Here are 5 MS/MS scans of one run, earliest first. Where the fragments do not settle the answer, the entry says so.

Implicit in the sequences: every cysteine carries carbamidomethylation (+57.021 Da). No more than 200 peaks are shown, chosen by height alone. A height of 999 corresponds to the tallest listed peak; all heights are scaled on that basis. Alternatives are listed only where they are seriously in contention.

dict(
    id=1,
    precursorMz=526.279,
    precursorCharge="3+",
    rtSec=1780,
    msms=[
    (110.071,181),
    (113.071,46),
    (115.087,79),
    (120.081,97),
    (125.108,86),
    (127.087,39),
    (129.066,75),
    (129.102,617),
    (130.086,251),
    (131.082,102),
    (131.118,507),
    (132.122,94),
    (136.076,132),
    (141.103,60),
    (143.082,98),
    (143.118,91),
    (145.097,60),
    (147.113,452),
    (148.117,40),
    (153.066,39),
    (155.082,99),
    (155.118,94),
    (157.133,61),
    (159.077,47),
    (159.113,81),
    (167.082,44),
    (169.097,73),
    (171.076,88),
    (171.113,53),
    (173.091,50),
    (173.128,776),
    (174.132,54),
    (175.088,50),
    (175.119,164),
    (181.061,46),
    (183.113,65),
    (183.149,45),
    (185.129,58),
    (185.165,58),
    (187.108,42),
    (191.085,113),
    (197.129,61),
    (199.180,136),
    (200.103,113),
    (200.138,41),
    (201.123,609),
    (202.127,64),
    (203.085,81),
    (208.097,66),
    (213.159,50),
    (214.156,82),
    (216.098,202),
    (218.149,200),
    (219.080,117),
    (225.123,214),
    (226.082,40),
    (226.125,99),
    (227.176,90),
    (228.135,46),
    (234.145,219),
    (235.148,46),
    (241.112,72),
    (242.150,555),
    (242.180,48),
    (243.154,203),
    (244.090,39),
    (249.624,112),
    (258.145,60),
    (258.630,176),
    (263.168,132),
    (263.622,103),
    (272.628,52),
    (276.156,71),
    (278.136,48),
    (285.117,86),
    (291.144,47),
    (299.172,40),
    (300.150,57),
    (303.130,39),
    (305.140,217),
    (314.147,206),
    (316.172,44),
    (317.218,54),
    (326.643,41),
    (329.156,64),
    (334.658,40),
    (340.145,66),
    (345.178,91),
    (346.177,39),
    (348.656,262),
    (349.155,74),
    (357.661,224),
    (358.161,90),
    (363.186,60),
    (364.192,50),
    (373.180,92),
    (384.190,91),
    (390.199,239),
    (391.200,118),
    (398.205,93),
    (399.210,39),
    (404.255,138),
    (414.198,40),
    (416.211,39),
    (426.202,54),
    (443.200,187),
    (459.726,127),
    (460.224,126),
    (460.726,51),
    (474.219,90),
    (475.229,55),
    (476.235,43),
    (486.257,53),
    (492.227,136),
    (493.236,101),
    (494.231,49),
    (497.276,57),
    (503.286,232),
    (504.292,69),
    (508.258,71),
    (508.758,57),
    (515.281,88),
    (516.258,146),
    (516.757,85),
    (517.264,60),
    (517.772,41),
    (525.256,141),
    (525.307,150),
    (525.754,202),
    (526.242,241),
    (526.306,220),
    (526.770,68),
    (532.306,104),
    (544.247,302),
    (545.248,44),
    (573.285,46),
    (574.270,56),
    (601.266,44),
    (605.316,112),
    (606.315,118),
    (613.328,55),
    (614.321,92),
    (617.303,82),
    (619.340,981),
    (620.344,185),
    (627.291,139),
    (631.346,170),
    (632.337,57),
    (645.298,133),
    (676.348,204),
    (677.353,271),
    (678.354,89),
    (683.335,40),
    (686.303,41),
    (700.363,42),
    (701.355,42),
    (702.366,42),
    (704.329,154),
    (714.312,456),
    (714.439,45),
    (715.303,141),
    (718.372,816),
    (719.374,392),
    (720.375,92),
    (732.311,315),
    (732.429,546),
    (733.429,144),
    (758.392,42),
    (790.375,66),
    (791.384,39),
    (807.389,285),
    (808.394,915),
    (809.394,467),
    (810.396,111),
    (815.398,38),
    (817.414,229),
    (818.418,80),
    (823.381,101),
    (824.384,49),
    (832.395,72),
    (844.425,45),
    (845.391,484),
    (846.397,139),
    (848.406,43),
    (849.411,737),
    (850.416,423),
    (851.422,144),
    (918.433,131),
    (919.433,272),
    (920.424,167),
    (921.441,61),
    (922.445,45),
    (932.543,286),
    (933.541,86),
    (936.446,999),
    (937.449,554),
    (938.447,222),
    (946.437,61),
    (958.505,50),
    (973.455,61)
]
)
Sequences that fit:
1. RGN(+0.98)NTTSLLSQSVAK: 0.85
2. RGNN(+0.98)TTSLLSQSVAK: 0.10
Same sequence; the site is what is uncertain.
Modifications: deamidation on N3 | Bonds covered: 11 of 14 | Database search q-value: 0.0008 | Protein match: Cytochrome b-c1 complex subunit 2, mitochondrial (Uqcrc2, Q9DB77) | Precursor neutral mass: 1575.815 Da
Annotation, taking the likeliest candidate:
- y1-H2O+, 129.102
- y1-NH3+, 130.086
- y1+, 147.113
- y1+ 13C, 148.117
- y3++, 159.113
- y2-H2O+, 200.138
- y2-NH3+, 201.123
- y2-NH3+ 13C, 202.127
- y2+, 218.149
- y5-NH3++, 258.145
- b5-H2O++, 263.622
- b5++, 272.628
- internal-SQS-H2O, 285.117
- internal-SQS, 303.130
- b6-H2O++, 314.147
- y3+, 317.218
- b3+, 329.156
- b7-H2O++, 357.661
- b7-H2O++ 13C, 358.161
- y4+, 404.255
- b8-H2O++, 414.198
- internal-LSQS, 416.211
- b4+, 443.200
- y5-NH3+, 515.281
- y5+, 532.306
- b5+, 544.247
- b5+ 13C, 545.248
- a6+, 617.303
- y6+, 619.340
- y6+ 13C, 620.344
- b6-H2O+, 627.291
- b6+, 645.298
- b7-H2O+, 714.312
- b7-NH3+, 715.303
- y7+, 732.429
- y7+ 13C, 733.429
- y9+, 932.543
- y9+ 13C, 933.541
- b9+, 958.505

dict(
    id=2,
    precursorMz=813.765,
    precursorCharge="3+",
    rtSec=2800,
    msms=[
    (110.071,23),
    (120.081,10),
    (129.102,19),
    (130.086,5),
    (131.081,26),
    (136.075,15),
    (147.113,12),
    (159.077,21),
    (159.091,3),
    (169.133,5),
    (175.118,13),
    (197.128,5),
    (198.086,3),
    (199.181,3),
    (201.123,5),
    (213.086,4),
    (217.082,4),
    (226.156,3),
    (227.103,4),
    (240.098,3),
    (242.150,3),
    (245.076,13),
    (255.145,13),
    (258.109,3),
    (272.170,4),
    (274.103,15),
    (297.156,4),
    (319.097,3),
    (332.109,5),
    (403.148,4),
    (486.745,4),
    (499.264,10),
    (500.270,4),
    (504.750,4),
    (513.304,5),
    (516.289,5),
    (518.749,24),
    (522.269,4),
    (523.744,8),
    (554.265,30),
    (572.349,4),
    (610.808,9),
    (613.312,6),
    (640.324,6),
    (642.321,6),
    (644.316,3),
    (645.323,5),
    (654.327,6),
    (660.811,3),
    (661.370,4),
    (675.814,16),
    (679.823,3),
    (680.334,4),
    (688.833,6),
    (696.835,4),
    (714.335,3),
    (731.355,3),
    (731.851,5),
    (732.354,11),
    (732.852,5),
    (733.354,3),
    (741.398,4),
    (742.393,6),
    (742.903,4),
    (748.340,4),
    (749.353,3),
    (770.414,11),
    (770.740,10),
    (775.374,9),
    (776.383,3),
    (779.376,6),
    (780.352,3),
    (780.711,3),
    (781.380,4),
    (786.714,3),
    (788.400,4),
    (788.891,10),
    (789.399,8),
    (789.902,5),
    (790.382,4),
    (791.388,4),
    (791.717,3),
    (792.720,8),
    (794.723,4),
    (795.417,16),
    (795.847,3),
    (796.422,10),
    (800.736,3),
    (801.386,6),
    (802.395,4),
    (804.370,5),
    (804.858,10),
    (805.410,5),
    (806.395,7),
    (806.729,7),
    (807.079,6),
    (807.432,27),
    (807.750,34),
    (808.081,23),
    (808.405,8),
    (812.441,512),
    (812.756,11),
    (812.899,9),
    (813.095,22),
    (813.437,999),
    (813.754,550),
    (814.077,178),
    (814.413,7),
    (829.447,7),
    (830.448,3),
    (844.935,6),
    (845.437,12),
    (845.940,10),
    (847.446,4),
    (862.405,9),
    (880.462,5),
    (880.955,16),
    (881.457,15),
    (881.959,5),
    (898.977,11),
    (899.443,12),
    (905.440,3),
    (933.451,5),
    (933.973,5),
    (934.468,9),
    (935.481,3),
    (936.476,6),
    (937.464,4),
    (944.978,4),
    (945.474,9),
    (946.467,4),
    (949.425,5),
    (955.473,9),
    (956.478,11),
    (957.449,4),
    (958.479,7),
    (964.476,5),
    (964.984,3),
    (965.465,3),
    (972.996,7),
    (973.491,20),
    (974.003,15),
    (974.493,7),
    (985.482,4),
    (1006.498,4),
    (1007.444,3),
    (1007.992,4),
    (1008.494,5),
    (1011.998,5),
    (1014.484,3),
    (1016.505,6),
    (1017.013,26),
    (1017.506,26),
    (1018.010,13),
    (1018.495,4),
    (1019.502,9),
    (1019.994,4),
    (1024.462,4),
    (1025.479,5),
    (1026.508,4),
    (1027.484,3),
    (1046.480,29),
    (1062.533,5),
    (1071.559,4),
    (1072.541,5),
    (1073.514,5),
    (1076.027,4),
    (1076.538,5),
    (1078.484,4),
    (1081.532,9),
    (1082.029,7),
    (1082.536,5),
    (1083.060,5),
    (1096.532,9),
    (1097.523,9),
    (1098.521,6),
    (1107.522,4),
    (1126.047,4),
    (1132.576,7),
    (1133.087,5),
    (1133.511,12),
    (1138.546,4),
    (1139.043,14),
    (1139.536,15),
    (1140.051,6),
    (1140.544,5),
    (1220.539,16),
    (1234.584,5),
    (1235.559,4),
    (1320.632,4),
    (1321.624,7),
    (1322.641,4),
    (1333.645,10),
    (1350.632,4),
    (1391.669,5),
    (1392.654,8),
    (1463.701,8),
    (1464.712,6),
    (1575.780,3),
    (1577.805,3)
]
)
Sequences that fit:
1. EQIRDLAERNAALEQENGLLR isolated at M+1: 0.90
Modifications: none | Bonds covered: 13 of 20 | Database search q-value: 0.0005 | Protein match: TSC22 domain family protein 4 (Tsc22d4, Q9EQN3) | Precursor neutral mass: 2438.273 Da (M+1 peak)
Annotation:
- y1+, 175.118
- b2-H2O+, 240.098
- b4-H2O++, 255.145
- b2+, 258.109
- y5+, 572.349
- b10++, 613.312
- b11-NH3++, 640.324
- b5+, 642.321
- y13++, 742.393
- y20+++, 770.414
- b14++, 805.410
- p-H2O+++, 807.432
- p-NH3+++, 807.750
- p-NH3+++ 13C, 808.081
- y7+, 829.447
- y7+ 13C, 830.448
- y16++, 898.977
- b16++, 933.973
- b16++ 13C, 934.468
- b8-H2O+, 937.464
- b8+, 955.473
- y17++, 956.478
- y8+, 958.479
- b18++, 1019.502
- y9+, 1071.559
- b19++, 1076.027
- b19++ 13C, 1076.538
- b20++, 1132.576
- b20++ 13C, 1133.087

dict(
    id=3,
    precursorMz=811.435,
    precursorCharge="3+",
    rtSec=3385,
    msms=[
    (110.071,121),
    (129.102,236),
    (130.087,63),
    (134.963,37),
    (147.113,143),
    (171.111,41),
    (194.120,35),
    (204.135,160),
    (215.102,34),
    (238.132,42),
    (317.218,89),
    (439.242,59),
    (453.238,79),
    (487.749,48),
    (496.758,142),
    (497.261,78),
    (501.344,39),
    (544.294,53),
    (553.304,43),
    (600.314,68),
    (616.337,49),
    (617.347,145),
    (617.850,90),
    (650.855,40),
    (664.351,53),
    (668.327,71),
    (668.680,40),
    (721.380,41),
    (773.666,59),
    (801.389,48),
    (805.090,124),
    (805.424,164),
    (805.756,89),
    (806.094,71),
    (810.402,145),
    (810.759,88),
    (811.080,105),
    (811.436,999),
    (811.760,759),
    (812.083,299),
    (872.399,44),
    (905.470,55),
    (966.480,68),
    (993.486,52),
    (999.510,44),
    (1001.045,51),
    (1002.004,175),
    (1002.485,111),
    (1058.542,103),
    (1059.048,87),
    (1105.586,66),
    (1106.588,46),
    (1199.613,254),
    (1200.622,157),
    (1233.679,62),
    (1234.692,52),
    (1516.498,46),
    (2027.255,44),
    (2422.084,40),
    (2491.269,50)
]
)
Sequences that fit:
1. RPIAQW(+15.99)HSLKPEEEVDALLGK: 0.25
2. RPIAQWH(+15.99)SLKPEEEVDALLGK: 0.05
3. RP(+15.99)IAQWHSLKPEEEVDALLGK: 0.05
4. none of these: 0.65
Same sequence; the site is what is uncertain.
Precursor neutral mass: 2431.283 Da
Annotation, taking the likeliest candidate:
- Imm-H, 110.071
- y1-H2O+, 129.102
- y1-NH3+, 130.087
- y1+, 147.113
- internal-LG, 171.111
- y2+, 204.135
- internal-VD, 215.102
- y3+, 317.218
- b7++, 453.238
- b8-H2O++, 487.749
- b8++, 496.758
- b8++ 13C, 497.261
- y5+, 501.344
- b9-H2O++, 544.294
- b9++, 553.304
- y11++, 600.314
- b10++, 617.347
- b10++ 13C, 617.850
- y12++, 664.351
- b12-H2O++, 721.380
- p+++, 811.436
- b7+, 905.470
- b16++, 966.480
- b17-NH3++, 993.486
- b17++, 1002.004
- b18++, 1058.542
- b18++ 13C, 1059.048
- b9+, 1105.586
- b9+ 13C, 1106.588
- y11+, 1199.613
- y11+ 13C, 1200.622
- b10+, 1233.679
- b10+ 13C, 1234.692

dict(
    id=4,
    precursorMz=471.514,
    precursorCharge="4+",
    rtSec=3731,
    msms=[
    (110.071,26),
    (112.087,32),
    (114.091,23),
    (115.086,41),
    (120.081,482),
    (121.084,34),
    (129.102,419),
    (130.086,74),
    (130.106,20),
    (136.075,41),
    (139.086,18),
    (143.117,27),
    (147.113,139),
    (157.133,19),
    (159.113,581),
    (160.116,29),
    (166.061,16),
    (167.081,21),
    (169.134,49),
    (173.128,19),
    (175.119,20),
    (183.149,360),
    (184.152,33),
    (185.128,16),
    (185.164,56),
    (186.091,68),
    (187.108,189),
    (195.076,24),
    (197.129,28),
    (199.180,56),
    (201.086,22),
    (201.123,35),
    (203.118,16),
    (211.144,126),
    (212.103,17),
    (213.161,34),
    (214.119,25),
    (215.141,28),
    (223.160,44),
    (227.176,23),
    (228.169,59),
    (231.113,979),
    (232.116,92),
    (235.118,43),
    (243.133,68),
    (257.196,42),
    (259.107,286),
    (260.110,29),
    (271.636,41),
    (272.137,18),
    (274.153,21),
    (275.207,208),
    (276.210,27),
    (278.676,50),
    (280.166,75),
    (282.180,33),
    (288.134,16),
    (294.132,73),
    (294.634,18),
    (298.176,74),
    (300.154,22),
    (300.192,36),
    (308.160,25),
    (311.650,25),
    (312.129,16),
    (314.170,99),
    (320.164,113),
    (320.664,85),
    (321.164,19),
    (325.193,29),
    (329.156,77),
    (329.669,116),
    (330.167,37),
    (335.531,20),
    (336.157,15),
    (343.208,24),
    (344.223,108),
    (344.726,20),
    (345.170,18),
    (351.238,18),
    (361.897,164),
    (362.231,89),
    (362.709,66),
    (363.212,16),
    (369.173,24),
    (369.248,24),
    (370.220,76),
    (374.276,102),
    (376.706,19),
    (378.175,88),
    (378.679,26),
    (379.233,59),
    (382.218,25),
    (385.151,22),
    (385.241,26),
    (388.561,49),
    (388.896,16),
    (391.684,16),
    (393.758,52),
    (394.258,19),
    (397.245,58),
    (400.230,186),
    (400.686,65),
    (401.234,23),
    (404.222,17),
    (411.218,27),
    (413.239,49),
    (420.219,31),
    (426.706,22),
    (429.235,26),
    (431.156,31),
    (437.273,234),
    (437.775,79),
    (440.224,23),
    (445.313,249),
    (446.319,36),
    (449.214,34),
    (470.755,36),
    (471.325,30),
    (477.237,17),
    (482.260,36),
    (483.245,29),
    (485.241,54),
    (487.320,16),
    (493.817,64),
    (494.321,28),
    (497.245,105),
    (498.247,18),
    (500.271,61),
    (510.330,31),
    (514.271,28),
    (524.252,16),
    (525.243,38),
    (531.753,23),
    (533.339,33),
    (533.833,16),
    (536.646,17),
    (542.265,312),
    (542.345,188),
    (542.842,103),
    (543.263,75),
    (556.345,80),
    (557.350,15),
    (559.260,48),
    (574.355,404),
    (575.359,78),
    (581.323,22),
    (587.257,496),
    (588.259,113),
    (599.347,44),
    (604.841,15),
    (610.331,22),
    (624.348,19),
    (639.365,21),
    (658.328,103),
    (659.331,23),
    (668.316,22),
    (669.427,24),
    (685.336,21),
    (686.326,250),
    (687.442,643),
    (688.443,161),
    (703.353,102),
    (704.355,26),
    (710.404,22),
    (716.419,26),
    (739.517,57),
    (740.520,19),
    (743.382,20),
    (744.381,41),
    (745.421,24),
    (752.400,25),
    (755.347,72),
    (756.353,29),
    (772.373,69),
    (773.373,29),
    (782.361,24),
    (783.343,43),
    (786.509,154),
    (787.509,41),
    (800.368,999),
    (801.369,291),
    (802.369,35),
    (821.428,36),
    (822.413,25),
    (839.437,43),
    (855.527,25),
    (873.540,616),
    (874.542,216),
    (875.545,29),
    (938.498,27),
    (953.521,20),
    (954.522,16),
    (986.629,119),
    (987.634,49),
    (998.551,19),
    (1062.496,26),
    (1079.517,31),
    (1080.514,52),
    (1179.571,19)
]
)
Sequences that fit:
1. (-18.01)-EFGDRVNPLSVLEAVKK: 0.70
2. none of these: 0.30
Precursor neutral mass: 1882.027 Da
Annotation:
- Imm-R-NH3, 112.087
- Imm-F, 120.081
- Imm-F 13C, 121.084
- y1-H2O+, 129.102
- y1-NH3+, 130.086
- y1-H2O+ 13C, 130.106
- y1+, 147.113
- internal-SV-CO, 159.113
- internal-SV-CO 13C, 160.116
- internal-LS-CO, 173.128
- internal-PL-CO, 183.149
- internal-PL-CO 13C, 184.152
- internal-VL-CO, 185.164
- internal-SV, 187.108
- internal-EA, 201.086
- internal-LS, 201.123
- internal-PL, 211.144
- internal-NP, 212.103
- internal-VL, 213.161
- internal-VN, 214.119
- internal-LE-CO, 215.141
- y4++, 223.160
- internal-VK, 228.169
- a2+, 231.113
- a2+ 13C, 232.116
- internal-LE, 243.133
- y2-H2O+, 257.196
- b2+, 259.107
- b2+ 13C, 260.110
- internal-DR, 272.137
- y2+, 275.207
- y2+ 13C, 276.210
- y5-H2O++, 278.676
- internal-PLS-H2O, 280.166
- internal-LSV-H2O, 282.180
- a3+, 288.134
- b5++, 294.132
- b5++ 13C, 294.634
- internal-PLS, 298.176
- internal-EAV, 300.154
- internal-LSV, 300.192
- internal-LEA, 314.170
- internal-GDR, 329.156
- y6++, 344.223
- y6++ 13C, 344.726
- y10+++, 361.897
- y10+++ 13C, 362.231
- internal-RVN, 370.220
- y3+, 374.276
- y7-NH3++, 385.241
- b7-H2O++, 391.684
- y7++, 393.758
- y7++ 13C, 394.258
- internal-PLSV, 397.245
- b7++, 400.686
- internal-VLEA, 413.239
- internal-SVLE, 429.235
- b4+, 431.156
- y8++, 437.273
- y8++ 13C, 437.775
- y4+, 445.313
- y4+ 13C, 446.319
- b8++, 449.214
- y9++, 493.817
- y9++ 13C, 494.321
- b9-NH3++, 497.245
- internal-PLSVL, 510.330
- y10-H2O++, 533.339
- y10-NH3++, 533.833
- y10++, 542.345
- y10++ 13C, 542.842
- y5-H2O+, 556.345
- y5-H2O+ 13C, 557.350
- a5+, 559.260
- y5+, 574.355
- y5+ 13C, 575.359
- b5+, 587.257
- b5+ 13C, 588.259
- a6+, 658.328
- a6+ 13C, 659.331
- b6-H2O+, 668.316
- y6-H2O+, 669.427
- b6+, 686.326
- y6+, 687.442
- y6+ 13C, 688.443
- a7+, 772.373
- a7+ 13C, 773.373
- b7-H2O+, 782.361
- b7-NH3+, 783.343
- y7+, 786.509
- y7+ 13C, 787.509
- b7+, 800.368
- b7+ 13C, 801.369
- b7+ 13C2, 802.369
- y8-H2O+, 855.527
- y8+, 873.540
- y8+ 13C, 874.542
- y8+ 13C2, 875.545
- y9+, 986.629
- y9+ 13C, 987.634
- b10-H2O+, 1079.517
- b10-NH3+, 1080.514
- b11-NH3+, 1179.571

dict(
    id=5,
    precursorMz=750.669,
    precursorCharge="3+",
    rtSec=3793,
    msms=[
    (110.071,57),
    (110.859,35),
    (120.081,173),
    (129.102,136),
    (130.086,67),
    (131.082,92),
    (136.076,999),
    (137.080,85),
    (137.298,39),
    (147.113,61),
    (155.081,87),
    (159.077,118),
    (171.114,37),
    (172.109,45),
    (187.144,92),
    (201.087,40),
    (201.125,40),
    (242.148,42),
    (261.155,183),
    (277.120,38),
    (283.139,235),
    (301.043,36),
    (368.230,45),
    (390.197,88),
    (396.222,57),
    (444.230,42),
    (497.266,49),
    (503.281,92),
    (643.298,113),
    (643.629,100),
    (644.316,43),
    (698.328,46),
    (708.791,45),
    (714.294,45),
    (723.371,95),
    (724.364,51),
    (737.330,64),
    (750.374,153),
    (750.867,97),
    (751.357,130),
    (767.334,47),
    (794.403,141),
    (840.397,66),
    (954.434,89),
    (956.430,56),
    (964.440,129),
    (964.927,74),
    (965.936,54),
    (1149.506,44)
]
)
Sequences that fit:
1. SAYP(+15.99)GQITSN(-17.03)MFCAGYLEGGK: 0.35
2. SAYPGQITSN(-17.03)M(+15.99)FCAGYLEGGK: 0.25
3. SAYPGQ(-17.03)ITSNM(+15.99)FCAGYLEGGK: 0.10
4. none of these: 0.30
Same sequence; the site is what is uncertain.
Precursor neutral mass: 2248.985 Da
Annotation, taking the likeliest candidate:
- Imm-F, 120.081
- y1-H2O+, 129.102
- y1-NH3+, 130.086
- y3++, 131.082
- Imm-Y, 136.076
- Imm-Y 13C, 137.080
- y1+, 147.113
- b2+, 159.077
- internal-QI, 242.148
- y3+, 261.155
- internal-YP(+15.99), 277.120
- y4+, 390.197
- y5+, 503.281
- y13++, 708.791
- y7+, 723.371
- y8+, 794.403
- y9+, 954.434
- y18-NH3++, 956.430
- y18++, 964.927
- b11+, 1149.506

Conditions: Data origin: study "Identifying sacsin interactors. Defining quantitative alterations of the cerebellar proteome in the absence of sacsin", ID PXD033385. Species in the dataset: Homo sapiens and Mus musculus. The sample: strain: C57BL/6; material: cerebellum; genotype: Sacs knockout; extract: whole tissue lysate (8 M urea); method: Orbitrap Exploris 480. The protease used was trypsin. Frag. method: HCD.